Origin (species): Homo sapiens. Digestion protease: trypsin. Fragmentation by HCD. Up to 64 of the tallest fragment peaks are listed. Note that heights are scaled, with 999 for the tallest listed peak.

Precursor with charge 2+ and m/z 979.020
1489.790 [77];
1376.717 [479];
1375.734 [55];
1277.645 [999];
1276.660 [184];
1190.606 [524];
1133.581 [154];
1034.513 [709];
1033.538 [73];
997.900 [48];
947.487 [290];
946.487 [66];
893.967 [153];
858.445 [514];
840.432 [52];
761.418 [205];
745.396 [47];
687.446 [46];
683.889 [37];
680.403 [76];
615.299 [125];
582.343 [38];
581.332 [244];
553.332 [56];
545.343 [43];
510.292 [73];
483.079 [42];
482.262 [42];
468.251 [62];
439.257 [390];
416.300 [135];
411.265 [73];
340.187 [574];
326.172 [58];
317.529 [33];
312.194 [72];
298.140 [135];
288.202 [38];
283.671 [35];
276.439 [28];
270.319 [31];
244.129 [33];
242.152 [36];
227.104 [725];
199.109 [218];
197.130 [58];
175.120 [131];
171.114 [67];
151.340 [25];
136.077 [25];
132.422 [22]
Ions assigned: 175.120 (y1 +R), 288.202 (y2 +L), 416.300 (y3 +K), 545.343 (y4 +Q(deam)), 761.418 (y6 +SE), 947.487 (y8 +GE), 1034.513 (y9 +S), 1133.581 (y10 +V), 1190.606 (y11 +G), 1277.645 (y12 +S), 1376.717 (y13 +V), 1489.790 (y14 +I), 745.396 (y14 2+), 858.445 (y16 2+ +PE), 893.967 (y17 2+ +A), 171.114 (b2 +VA), 242.152 (b3 +A), 468.251 (b5 +PE), 581.332 (b6 +I), 680.403 (b7 +V), 199.109 (int(PE-CO)), 227.104 (int(PE)), 244.129 (int(VSG)), 298.140 (int(APE)), 340.187 (int(PEI)), 439.257 (int(PEIV))
Top candidate: VAAPEIVSGVSGESEQ(deam)KLR [almost certain]
Chemical formula: C83H141N23O31; Monoisotopic mass: 1956.0164 Da; Share of listed intensity explained: 83%; Protein match: Nuclear valosin-containing protein-like (NVL, O15381); Taxon: Homo sapiens